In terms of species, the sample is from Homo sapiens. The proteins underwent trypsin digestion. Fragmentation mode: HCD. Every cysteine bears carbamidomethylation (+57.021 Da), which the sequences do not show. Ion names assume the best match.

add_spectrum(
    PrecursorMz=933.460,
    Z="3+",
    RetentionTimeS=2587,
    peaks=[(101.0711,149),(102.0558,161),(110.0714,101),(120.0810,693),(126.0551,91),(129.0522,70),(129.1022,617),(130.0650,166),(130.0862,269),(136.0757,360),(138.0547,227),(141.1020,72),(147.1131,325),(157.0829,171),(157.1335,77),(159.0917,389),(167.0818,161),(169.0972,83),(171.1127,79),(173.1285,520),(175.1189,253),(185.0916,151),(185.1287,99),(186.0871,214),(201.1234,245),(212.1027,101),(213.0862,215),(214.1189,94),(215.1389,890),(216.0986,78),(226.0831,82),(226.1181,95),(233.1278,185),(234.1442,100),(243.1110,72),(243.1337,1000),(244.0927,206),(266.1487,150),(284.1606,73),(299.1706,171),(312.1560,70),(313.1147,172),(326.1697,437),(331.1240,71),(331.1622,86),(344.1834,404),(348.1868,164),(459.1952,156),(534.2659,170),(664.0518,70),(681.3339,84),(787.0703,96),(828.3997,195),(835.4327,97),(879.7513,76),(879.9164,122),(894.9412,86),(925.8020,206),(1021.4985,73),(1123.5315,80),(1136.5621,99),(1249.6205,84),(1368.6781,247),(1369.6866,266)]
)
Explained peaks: 243.1337 b2+ | 215.1389 a2+ | 120.0810 Imm-F | 129.1022 y1-H2O+ | 173.1285 int(TV-CO) | 326.1697 b3-H2O+ | 344.1834 b3+ | 159.0917 Imm-W | 147.1131 y1+ | 130.0862 y1-NH3+ | 1369.6866 y11+ isotope | 1368.6781 y11+ | 201.1234 int(TV) | 244.0927 int(NE) | 828.3997 y6+ | 313.1147 int(NES-H2O) | 534.2659 y4+ | 348.1868 y3+ | 102.0558 Imm-E | 167.0818 int(PS-H2O) | 185.0916 int(PS) | 234.1442 y2+ | 185.1287 int(AL) | 214.1189 int(VN) | 331.1622 y3-NH3+ | 681.3339 y5+ | 226.0831 int(NE-H2O) | 216.0986 int(NE-CO) | 157.1335 int(AL-CO) | 331.1240 int(NES)
Peptide: IETVNESWN[Deamidated]ALATPSDKLFFWNSK, probability 0.50; alternatively IETVN[Deamidated]ESWNALATPSDKLFFWNSK, probability 0.40
Species: Homo sapiens